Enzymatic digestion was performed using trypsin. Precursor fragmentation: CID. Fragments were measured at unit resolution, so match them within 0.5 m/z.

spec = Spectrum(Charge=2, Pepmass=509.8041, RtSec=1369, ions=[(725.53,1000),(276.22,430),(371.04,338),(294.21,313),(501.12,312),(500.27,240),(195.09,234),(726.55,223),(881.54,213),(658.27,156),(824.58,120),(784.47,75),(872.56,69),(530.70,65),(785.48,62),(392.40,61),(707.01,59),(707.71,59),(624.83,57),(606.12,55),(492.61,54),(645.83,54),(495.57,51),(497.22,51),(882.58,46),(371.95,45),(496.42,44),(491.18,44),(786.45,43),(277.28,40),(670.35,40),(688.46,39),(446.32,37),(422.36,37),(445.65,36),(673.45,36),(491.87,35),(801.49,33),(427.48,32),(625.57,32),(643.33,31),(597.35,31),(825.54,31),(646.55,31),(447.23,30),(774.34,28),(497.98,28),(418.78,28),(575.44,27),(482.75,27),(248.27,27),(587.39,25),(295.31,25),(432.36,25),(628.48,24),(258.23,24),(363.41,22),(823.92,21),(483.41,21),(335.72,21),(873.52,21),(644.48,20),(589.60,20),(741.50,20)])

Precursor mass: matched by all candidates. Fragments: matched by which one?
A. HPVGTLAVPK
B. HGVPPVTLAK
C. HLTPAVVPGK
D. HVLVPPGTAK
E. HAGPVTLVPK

Which one? B, HGVPPVTLAK. Matched ions (b and y): 6 for A, 12 for B, 2 for C, 4 for D and 3 for E.

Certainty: confident, 99%
Labelled peaks: 432.36 y4; 628.48 y6; 725.53 y7; 824.58 y8; 881.54 y9; 195.09 b2; 294.21 b3; 587.39 b6; 688.46 b7; 801.49 b8; 872.56 b9; 276.22 b3-H2O; 670.35 b7-H2O; 501.12 parent-H2O^2; 726.55 y7 isotope; 825.54 y8 isotope; 873.52 b9 isotope; 882.58 y9 isotope